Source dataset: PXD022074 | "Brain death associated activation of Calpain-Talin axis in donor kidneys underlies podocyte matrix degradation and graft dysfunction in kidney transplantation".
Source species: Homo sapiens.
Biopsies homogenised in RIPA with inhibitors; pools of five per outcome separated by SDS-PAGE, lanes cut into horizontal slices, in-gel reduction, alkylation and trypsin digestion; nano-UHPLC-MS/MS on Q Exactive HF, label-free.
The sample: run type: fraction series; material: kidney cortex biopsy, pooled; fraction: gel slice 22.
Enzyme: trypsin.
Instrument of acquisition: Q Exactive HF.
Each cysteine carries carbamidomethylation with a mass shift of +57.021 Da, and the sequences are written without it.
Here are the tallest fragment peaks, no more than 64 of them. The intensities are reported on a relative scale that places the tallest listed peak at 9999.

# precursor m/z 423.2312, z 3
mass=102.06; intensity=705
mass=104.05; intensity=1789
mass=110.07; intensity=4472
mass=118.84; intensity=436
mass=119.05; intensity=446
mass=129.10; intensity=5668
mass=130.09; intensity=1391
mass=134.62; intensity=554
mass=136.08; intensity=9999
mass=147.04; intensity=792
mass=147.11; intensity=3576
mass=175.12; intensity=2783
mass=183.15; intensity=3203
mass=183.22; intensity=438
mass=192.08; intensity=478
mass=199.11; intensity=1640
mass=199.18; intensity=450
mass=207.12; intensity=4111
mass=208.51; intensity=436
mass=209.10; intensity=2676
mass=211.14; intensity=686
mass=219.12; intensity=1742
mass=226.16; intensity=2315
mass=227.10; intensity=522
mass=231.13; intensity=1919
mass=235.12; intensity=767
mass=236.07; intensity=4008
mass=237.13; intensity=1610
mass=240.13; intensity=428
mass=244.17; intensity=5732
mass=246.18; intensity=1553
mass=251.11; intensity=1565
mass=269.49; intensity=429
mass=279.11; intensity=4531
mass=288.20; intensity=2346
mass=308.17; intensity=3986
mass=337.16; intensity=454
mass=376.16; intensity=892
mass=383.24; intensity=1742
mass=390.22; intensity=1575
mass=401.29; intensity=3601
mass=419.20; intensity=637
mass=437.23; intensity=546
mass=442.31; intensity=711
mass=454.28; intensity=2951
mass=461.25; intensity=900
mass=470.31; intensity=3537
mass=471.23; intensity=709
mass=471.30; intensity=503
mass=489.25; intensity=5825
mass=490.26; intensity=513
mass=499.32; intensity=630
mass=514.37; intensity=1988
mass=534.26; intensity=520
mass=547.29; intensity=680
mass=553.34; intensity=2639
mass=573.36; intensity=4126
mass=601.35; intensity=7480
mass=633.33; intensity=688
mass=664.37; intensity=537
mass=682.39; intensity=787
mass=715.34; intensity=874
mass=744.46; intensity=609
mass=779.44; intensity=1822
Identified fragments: {"b4": 489.25, "y1-H2O": 129.10, "b2": 279.11, "immonium H": 110.07, "internal-VAH": 308.17, "y1": 147.11, "y4": 454.28, "y5": 553.34, "y7": 779.44, "y3": 383.24, "y7^2": 390.22, "a2": 251.11, "y2": 246.18, "y1-NH3": 130.09, "a4": 461.25, "b3": 376.16, "b6": 715.34, "y6": 682.39, "b4-H2O": 471.23, "immonium E": 102.06, "internal-PEVAHV": 633.33, "y6-H2O": 664.37, "internal-PEVAH": 534.26}
Call: [Delta:H(2)C(2)]-DHPLPEVAHVK
ID confidence: moderate
Observed mass: 1266.672 Da